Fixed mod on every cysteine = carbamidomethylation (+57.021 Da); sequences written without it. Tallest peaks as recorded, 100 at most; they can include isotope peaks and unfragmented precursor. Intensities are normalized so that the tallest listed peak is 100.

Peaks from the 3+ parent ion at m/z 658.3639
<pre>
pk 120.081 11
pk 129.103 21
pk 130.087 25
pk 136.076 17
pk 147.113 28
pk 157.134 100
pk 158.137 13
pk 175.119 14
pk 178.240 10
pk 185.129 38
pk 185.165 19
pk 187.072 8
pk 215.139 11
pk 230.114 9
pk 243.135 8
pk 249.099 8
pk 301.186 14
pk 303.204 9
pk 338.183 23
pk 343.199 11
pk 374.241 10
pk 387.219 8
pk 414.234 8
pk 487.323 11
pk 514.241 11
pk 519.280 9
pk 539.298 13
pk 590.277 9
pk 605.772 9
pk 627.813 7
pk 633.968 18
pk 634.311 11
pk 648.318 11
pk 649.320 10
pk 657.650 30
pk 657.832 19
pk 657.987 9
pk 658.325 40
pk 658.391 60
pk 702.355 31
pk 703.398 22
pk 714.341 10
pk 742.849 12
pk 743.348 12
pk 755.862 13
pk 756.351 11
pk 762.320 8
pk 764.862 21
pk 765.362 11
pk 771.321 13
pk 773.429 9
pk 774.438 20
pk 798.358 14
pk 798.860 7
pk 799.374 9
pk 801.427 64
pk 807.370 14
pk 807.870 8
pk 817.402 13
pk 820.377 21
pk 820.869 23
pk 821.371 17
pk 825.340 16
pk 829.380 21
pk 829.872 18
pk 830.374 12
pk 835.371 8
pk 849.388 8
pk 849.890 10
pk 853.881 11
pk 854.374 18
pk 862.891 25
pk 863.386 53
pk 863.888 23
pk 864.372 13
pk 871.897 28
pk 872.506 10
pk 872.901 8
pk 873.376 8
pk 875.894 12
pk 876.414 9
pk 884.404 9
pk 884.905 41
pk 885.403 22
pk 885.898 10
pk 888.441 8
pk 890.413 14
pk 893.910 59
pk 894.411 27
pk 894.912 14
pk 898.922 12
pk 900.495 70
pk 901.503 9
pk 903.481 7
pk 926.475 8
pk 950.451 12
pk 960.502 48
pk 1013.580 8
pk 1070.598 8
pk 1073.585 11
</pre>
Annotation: 900.495 is b8, 801.427 is b7, 960.502 is y9, 702.355 is b6, 147.113 is y1, 130.087 is y1-17, 703.398 is y6, 129.103 is y1-18, 774.438 is y7, 136.076 is imm(Y), 539.298 is b5, 1073.585 is y10, 343.199 is y6-18^2, 487.323 is y4, 374.241 is y3, 872.506 is a8, 773.429 is a7, 901.503 is b8 M+1, 1013.580 is b9, 1070.598 is b10, 903.481 is y8
Putative IDs: {"AVRPDYVVLGEASELNLK": "99%"}
Modified residues: none; Calculated monoisotopic mass: 1972.0629 Da; Mass error: +3.5 ppm; Explained intensity: 25%; Bonds covered: 11 of 17; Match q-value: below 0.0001; Precursor neutral mass: 1972.070 Da

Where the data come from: The material is from Moorella thermoacetica ATCC 39073. Conditions of this sample: strain: ATCC 39073. Proteolysis: trypsin. Acquired on Orbitrap Fusion Lumos with HCD.